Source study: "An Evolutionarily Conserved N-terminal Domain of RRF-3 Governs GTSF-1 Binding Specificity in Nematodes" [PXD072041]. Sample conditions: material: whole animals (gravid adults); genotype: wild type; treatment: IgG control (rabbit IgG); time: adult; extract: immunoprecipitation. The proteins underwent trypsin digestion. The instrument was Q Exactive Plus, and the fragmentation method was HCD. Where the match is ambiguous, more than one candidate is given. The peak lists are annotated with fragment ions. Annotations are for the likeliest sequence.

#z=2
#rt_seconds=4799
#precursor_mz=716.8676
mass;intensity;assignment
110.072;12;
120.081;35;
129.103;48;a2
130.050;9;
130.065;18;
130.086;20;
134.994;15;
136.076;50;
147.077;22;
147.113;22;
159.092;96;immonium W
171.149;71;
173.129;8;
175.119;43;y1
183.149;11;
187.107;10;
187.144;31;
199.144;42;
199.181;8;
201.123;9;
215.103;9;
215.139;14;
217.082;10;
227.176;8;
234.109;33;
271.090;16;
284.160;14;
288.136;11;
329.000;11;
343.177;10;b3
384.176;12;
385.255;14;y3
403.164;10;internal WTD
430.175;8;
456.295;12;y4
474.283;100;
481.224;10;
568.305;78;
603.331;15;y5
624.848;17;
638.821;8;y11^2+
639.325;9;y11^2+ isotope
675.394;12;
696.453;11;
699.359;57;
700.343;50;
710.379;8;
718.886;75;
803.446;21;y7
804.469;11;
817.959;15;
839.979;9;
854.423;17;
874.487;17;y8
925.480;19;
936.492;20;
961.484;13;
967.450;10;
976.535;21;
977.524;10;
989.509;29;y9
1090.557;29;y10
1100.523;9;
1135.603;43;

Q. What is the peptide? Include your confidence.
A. GVWTDASLM(ox)APLR
Reliability: firm